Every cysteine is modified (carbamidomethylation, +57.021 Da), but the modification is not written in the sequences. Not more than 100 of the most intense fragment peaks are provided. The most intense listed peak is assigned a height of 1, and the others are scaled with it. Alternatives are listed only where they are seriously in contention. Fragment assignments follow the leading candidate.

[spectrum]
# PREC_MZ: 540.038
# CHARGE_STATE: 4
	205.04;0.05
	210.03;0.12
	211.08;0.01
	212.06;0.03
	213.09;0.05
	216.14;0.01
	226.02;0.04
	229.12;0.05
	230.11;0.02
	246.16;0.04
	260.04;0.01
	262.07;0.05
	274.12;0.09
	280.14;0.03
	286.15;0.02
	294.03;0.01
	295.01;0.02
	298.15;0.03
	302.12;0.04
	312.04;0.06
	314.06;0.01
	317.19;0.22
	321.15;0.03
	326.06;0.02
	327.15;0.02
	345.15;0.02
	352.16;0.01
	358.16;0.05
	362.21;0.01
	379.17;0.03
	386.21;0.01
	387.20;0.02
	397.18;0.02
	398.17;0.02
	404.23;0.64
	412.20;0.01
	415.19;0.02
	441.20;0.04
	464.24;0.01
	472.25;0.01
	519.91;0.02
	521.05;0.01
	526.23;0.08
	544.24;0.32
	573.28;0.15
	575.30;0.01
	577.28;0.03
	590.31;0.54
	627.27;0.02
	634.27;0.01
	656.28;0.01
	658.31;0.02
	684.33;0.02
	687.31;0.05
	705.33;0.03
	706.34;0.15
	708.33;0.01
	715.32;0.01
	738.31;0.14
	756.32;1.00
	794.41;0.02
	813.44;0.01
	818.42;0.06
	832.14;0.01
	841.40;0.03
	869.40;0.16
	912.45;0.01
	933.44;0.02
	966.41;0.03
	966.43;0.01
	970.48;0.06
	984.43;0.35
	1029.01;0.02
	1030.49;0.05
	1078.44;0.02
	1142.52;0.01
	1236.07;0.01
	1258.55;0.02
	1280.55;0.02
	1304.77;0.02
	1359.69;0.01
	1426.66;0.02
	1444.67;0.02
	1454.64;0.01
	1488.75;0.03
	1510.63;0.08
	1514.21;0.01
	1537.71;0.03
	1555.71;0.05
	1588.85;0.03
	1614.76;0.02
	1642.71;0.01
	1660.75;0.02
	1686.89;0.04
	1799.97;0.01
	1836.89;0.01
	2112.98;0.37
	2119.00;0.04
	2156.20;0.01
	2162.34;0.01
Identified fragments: b3+ (358.16) | y6-H2O++ (387.20) | y13++ (794.41) | y12+ (1488.75) | y14+ (1686.89) | y15+ (1799.97)
Leading candidate: LEDIVVERIPDSELQHHK
Certainty: good, 90%
Molecular formula: C94H153N27O31
Theoretical neutral mass: 2156.1226 Da
Explained intensity: 3%
Bond coverage: 4 of 17
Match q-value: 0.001
Protein: Lon protease homolog, mitochondrial (PIM1, P36775)
Location: 326-343
Neutral mass: 2156.123 Da
Residues whose order the peaks leave open: L1-D3, E7-K18

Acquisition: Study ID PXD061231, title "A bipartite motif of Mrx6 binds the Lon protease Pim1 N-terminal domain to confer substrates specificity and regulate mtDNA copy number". The sample was sourced from Saccharomyces cerevisiae. Sample details: material: mitochondria. Digestion of the proteins employed trypsin. The experiment used impact II as its mass spectrometer. Peaks come from MaxQuant's processed lists, in which most multiply charged fragments are given as 1+.